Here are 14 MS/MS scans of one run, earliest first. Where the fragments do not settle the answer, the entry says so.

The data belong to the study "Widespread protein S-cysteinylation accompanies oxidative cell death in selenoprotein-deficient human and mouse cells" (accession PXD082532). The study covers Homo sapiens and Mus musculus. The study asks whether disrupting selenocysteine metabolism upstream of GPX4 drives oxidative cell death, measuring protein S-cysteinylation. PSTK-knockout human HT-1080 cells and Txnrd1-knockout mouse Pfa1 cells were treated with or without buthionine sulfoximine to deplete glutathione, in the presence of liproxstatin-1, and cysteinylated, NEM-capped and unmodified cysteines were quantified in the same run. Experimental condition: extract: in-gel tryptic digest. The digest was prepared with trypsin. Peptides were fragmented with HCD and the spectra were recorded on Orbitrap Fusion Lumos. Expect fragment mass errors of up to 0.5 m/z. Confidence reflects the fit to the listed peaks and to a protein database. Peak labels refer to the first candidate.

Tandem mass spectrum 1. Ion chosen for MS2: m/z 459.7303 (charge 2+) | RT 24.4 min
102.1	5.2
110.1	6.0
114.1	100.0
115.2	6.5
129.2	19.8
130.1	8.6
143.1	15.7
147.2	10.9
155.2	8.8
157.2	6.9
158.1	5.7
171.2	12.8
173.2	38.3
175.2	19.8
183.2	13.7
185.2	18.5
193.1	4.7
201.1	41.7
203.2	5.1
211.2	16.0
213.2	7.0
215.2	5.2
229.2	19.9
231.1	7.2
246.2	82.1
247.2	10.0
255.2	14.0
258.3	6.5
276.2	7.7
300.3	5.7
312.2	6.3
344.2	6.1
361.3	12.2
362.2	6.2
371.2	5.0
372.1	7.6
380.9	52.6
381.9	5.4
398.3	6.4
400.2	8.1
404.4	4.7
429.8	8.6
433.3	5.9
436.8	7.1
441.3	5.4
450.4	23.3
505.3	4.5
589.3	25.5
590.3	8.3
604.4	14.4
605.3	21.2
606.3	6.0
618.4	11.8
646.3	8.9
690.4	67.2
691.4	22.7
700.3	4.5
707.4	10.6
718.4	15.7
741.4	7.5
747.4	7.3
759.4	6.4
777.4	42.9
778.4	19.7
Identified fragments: no ion series assigned
Peptide: none found

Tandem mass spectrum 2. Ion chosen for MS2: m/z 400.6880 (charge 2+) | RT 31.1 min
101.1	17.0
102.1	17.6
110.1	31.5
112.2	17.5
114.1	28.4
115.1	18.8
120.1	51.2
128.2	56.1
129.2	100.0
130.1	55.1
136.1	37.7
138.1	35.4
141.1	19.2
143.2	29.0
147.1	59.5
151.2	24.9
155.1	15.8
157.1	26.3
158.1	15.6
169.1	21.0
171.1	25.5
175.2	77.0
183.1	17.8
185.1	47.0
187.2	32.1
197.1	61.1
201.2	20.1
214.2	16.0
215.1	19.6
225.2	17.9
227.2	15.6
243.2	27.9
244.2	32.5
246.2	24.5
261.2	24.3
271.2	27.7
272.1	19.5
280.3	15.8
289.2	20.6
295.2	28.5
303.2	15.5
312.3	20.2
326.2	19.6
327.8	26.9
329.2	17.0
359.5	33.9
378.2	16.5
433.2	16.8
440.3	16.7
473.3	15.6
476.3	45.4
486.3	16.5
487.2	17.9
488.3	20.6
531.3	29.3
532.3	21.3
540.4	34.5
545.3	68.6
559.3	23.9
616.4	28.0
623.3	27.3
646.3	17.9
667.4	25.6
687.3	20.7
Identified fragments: no ion series assigned
Peptide: none found

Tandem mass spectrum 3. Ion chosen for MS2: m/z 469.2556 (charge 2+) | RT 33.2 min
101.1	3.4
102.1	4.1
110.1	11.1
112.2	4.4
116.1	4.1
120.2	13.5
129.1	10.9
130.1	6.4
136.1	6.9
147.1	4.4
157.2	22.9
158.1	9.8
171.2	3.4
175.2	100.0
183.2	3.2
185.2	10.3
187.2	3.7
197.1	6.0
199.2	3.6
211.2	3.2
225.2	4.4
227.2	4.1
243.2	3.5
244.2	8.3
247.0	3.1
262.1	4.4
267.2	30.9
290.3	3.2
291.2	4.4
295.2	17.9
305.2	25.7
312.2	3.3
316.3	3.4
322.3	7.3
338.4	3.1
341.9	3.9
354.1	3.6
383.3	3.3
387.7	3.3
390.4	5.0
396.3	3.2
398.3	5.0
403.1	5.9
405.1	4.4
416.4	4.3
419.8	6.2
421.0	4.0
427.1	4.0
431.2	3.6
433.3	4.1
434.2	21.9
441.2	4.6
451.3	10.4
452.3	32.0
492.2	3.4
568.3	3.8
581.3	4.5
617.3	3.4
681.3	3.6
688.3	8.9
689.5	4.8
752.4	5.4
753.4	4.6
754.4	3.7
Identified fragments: no ion series assigned
Peptide: unidentified

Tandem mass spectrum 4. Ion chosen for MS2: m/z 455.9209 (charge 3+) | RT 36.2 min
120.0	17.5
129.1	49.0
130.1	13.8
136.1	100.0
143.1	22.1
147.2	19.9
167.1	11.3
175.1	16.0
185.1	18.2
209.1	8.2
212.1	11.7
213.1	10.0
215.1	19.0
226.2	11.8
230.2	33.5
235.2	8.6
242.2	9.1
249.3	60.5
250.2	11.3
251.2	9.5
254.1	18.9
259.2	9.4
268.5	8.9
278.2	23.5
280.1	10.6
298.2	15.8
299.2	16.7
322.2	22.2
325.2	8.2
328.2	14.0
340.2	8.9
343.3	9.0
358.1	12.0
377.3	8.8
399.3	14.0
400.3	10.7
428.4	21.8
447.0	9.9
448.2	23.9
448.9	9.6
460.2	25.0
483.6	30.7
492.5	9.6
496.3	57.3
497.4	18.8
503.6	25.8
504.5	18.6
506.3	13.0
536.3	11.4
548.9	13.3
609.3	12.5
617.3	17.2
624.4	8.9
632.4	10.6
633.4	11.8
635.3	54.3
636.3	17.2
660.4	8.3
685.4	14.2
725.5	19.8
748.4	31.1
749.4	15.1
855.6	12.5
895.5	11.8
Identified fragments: no ion series assigned
Peptide: no peptide assigned

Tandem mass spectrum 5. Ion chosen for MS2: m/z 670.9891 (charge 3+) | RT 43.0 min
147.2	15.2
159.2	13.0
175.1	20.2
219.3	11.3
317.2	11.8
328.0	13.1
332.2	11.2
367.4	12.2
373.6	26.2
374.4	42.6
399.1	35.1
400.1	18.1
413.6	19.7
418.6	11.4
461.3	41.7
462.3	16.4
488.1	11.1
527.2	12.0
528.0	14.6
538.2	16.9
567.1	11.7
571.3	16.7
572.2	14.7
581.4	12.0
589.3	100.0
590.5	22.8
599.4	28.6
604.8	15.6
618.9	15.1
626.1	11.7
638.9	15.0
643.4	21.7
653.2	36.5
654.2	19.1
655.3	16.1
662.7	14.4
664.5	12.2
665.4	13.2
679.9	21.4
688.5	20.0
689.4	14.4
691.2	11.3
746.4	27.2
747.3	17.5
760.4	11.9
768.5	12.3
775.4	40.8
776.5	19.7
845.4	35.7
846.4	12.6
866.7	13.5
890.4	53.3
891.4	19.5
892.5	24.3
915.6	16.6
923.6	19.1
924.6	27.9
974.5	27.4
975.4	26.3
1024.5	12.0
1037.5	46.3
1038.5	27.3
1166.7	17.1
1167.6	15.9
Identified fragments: no ion series assigned
Peptide: unknown

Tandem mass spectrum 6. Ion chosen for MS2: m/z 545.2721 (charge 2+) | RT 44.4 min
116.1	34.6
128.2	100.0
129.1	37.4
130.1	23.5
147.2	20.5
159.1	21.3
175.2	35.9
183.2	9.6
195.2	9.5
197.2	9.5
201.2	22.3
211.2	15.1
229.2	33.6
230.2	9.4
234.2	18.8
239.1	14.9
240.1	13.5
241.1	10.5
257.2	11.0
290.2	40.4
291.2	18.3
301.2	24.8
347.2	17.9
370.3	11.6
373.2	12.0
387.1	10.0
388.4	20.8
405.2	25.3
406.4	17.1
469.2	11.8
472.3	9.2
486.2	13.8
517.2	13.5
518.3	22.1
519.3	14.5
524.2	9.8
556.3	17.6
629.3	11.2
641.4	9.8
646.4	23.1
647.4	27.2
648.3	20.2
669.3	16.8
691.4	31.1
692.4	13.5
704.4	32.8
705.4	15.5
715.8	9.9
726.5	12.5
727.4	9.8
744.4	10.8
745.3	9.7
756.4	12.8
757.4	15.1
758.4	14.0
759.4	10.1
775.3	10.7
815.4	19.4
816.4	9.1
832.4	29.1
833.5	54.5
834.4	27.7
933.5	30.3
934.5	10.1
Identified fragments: no ion series assigned
Peptide: not identified

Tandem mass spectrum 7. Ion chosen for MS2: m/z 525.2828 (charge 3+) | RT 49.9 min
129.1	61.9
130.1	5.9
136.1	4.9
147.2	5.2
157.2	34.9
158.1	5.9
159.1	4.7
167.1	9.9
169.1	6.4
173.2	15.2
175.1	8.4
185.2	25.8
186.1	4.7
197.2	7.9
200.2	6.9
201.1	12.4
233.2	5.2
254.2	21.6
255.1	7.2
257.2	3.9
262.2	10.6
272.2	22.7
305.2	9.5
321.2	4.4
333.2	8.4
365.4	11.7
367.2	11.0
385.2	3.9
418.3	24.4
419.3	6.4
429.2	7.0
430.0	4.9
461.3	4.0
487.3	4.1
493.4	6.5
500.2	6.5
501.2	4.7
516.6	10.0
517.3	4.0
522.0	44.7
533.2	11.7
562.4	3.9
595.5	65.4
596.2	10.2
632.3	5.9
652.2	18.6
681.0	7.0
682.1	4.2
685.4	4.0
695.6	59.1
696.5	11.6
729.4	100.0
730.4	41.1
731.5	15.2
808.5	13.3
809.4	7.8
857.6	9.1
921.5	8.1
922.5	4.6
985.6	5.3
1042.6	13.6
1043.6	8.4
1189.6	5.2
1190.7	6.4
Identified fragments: no ion series assigned
Peptide: unassigned

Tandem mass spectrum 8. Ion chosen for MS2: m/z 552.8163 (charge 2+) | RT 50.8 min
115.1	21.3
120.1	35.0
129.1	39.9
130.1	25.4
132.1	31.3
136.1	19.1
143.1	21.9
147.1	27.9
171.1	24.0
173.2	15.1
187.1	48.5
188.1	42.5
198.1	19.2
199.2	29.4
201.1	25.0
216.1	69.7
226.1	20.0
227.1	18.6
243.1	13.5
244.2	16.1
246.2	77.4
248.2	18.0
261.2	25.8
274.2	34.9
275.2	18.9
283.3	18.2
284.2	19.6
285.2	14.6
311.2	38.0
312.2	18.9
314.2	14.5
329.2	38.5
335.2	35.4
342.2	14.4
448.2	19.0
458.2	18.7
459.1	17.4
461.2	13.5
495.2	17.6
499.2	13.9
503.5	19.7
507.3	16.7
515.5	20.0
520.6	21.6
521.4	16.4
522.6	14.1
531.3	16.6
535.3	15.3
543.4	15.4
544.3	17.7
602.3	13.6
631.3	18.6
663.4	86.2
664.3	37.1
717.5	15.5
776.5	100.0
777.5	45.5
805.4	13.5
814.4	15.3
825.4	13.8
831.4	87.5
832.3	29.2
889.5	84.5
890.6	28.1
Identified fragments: 129.1 -> y1-H2O, 147.1 -> y1, 198.1 -> b2-H2O, 199.2 -> b2-NH3, 216.1 -> b2, 248.2 -> y2, 311.2 -> b3-H2O, 329.2 -> b3, 335.2 -> y3, 448.2 -> y4, 663.4 -> y6, 664.3 -> y6 M+1, 776.5 -> y7, 777.5 -> y7 M+1, 889.5 -> y8, 890.6 -> y8 M+1
Peptide: NTLLSQISTK (prob. 0.98)

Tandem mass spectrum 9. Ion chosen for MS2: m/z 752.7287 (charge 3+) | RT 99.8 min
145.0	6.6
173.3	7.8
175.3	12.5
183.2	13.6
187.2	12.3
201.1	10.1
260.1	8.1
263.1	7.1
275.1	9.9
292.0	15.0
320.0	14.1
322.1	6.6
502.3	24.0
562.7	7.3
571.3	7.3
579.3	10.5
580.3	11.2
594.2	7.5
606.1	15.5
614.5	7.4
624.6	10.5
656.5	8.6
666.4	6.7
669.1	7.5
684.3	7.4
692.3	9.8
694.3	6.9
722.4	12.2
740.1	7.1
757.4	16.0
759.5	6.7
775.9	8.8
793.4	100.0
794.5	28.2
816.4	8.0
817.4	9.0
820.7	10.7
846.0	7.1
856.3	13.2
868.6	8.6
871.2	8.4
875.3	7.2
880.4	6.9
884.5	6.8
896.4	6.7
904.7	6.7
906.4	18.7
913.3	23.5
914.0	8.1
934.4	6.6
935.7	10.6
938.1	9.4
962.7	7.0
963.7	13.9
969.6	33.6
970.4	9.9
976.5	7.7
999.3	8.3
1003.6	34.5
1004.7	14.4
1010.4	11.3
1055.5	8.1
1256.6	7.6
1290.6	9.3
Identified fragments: no ion series assigned
Peptide: no peptide assigned

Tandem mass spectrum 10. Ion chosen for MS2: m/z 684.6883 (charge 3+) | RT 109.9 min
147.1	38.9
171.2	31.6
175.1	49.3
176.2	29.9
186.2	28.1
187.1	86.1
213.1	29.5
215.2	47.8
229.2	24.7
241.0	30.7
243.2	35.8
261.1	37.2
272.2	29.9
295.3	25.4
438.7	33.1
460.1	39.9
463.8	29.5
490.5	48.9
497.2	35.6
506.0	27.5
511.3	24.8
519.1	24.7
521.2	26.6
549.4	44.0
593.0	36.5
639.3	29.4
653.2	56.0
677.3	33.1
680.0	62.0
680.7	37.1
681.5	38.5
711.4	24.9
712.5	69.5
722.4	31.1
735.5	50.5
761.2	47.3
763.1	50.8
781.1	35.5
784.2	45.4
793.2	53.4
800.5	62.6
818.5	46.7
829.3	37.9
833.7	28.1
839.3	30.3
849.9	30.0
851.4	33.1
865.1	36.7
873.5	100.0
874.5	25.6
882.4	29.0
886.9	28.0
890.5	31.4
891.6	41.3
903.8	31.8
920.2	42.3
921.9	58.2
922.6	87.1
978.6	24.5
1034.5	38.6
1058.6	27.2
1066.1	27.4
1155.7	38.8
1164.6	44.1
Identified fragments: no ion series assigned
Peptide: no peptide assigned

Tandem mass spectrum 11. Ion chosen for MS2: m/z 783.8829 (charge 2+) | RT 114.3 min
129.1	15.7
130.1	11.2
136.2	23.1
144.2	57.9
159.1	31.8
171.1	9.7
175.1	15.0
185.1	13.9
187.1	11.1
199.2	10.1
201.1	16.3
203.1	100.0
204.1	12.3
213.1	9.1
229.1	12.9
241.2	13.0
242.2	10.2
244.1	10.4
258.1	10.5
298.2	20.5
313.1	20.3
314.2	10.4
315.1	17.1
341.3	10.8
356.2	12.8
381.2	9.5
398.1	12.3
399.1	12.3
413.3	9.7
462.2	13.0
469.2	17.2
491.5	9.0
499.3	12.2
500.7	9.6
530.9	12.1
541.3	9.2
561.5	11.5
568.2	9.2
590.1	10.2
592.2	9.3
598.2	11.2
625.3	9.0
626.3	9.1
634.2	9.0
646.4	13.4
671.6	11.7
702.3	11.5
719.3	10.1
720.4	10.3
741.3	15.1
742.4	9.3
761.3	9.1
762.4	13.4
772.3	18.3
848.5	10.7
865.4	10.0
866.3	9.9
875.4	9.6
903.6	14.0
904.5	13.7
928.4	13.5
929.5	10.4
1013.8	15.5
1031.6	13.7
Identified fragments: 159.1 -> imm(W), 185.1 -> b2, 203.1 -> y2, 313.1 -> b3, 499.3 -> b5, 646.4 -> b6, 772.3 -> b8-H2O
Peptide: ALQDAFSGLFWQPS (prob. 0.60)

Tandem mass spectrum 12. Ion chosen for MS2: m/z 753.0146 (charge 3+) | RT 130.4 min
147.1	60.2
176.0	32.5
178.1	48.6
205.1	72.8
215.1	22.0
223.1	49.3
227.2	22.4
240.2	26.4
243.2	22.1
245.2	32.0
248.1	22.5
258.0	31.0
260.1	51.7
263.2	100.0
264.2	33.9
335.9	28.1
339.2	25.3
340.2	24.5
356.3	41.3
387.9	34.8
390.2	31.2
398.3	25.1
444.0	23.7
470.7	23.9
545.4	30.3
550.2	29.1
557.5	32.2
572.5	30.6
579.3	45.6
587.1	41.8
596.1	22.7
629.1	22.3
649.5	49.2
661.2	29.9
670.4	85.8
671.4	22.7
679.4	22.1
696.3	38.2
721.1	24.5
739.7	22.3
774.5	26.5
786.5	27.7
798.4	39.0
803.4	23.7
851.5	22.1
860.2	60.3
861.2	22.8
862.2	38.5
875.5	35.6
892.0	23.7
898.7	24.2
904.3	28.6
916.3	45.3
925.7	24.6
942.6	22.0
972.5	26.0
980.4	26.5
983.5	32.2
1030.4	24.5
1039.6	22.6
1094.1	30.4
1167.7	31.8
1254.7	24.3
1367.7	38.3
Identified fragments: no ion series assigned
Peptide: unknown

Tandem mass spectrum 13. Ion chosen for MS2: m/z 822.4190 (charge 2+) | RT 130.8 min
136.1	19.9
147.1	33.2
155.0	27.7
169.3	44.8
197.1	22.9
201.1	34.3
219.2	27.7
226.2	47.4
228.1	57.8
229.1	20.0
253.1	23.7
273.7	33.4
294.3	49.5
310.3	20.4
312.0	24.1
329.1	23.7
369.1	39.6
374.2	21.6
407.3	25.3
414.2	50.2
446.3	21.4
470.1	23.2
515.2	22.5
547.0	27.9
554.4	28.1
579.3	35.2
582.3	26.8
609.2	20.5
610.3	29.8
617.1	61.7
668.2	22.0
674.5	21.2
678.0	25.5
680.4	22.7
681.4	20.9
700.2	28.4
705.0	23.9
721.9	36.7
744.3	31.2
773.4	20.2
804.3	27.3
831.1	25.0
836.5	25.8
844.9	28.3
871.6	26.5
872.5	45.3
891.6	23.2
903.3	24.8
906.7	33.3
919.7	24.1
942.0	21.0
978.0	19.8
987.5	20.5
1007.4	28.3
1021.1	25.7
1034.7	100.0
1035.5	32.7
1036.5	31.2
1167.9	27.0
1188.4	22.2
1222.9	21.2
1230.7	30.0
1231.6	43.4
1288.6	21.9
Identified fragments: 136.1 -> imm(Y), 147.1 -> y1, 201.1 -> a1, 294.3 -> y2, 329.1 -> a2, 407.3 -> y3, 414.2 -> b3, 554.4 -> y4, 582.3 -> a5, 610.3 -> b5, 773.4 -> b6, 871.6 -> y7, 1034.7 -> y8, 1230.7 -> y10
Peptide: C[+125.0477]QGPVYGFIFLFK (prob. 0.85)

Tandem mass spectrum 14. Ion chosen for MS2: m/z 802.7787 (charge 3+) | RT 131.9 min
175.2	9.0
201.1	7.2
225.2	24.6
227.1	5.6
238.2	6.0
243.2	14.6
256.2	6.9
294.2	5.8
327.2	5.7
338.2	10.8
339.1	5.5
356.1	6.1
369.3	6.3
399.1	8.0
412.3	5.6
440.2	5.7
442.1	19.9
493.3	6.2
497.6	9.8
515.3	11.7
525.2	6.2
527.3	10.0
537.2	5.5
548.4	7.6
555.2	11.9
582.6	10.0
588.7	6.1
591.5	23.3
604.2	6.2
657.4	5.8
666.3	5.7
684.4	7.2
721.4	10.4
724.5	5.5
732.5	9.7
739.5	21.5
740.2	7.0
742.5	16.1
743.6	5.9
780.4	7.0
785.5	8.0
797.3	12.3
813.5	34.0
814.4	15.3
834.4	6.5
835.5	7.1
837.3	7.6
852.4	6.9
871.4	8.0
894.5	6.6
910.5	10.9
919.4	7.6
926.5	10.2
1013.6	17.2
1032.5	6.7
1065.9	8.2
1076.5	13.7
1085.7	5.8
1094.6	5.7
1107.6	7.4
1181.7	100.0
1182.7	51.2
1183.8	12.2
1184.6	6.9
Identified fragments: no ion series assigned
Peptide: unidentified